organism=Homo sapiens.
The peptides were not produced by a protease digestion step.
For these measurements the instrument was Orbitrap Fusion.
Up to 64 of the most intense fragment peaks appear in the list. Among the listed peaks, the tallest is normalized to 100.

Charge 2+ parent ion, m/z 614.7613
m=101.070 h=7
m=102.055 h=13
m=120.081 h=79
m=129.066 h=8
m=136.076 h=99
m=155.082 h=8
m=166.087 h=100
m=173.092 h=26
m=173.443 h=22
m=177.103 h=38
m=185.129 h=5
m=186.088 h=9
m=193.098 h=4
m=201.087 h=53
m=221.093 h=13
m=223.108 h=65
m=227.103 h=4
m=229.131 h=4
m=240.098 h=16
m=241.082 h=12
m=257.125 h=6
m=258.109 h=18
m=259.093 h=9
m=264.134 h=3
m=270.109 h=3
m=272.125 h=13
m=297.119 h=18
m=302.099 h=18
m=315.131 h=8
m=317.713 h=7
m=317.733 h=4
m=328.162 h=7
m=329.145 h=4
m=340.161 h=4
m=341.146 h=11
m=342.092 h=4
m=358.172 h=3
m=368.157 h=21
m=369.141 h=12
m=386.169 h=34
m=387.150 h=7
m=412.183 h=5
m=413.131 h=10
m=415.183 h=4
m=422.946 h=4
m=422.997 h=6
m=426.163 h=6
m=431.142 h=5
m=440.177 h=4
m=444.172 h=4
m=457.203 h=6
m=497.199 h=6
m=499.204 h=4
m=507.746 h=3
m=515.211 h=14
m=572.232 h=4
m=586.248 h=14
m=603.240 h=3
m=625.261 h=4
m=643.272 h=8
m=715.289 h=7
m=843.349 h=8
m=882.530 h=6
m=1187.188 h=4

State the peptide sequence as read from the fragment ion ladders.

Charge 2+ and m/z 614.7613 put the neutral mass of the precursor at 1227.508 Da.

y series, C-terminal end first, starting from the mass of water plus a proton (19.018):
y1 166.087: +147.069 = F
y2 223.108: +57.021 = G
y 643.272: +420.164 = a gap, left open
Step from the final y ion to the whole peptide (MH+): 585.24 = a gap, left open

The b series goes from the N-terminus, and its starting value is a proton (1.007):
b2 201.087: +200.080 = a gap that could be A + E, or C + P
b3 272.125: +71.038 = A
b4 329.145: +57.020 = G
b5 386.169: +57.024 = G
b6 457.203: +71.034 = A
b7 586.248: +129.045 = E
b8 715.289: +129.041 = E
b9 843.349: +128.060 = Q
Last b ion to whole peptide (MH+, less water): 367.16 = a gap, left open

Across the two ladders, b 843.349 to the complement of y 223.108: 163.07 = Y

These singly charged ions give only part of the sequence: [gap 200.080]AGGAEEQYGF.

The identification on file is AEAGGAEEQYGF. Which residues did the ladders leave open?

200.080: AE, 200.080 by calculation
The whole peptide comes to 1227.504 Da, against 1227.508 measured.

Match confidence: 0.99
Annotation:
166.087 y1
223.108 y2
643.272 y5
201.087 b2
272.125 b3
329.145 b4
386.169 b5
457.203 b6
586.248 b7
715.289 b8
843.349 b9
497.199 y4-NH3
625.261 y5-H2O
368.157 b5-H2O
173.092 a2
358.172 a5
129.066 int(AG)
186.088 int(AGG)
193.098 int(YG-CO)
221.093 int(YG)
240.098 int(EQ-H2O)
241.082 int(EE-H2O)
257.125 int(AGGA)
258.109 int(EQ)
259.093 int(EE)
315.131 int(EAGG)
369.141 int(EEQ-H2O)
387.150 int(EEQ)
101.070 imm. Q
102.055 imm. E
120.081 imm. F
136.076 imm. Y